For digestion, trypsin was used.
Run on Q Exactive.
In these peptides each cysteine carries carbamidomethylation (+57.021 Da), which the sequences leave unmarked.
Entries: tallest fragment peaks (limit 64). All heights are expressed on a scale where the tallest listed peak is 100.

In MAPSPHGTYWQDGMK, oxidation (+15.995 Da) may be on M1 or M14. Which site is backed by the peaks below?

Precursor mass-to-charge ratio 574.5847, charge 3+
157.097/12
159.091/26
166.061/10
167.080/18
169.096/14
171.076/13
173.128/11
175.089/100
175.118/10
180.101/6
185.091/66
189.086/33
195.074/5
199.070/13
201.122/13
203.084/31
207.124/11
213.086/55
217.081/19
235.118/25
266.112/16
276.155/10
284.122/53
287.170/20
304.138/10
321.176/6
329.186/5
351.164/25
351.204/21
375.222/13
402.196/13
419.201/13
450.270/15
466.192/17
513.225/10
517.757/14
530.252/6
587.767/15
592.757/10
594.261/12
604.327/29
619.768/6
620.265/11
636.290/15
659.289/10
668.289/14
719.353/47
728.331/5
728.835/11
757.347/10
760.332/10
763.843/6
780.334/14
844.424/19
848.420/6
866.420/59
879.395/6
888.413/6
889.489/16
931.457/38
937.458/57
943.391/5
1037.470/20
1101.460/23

Position of the modification: M14. Written out: MAPSPHGTYWQDGM(ox)K. Take b2 at 203.084, y3 at 351.164 and y9 at 1101.460: this evidence fits M14 and not M1.

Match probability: 0.99
Peak annotations: 159.091 imm(W), 175.089 a2, 203.084 b2, 287.170 y3-CH4SO, 351.164 y3, 402.196 y4-CH4SO, 419.201 int PSPH, 466.192 y4, 530.252 y5-CH4SO, 587.767 y10-CH4SO++, 594.261 y5, 619.768 y10++, 620.265 b11-NH3++, 636.290 y11-CH4SO++, 659.289 y11-H2O++, 668.289 y11++, 728.331 y13-CH4SO++, 760.332 y13++, 780.334 y6, 879.395 y7-CH4SO, 943.391 y7, 1037.470 y9-CH4SO, 1101.460 y9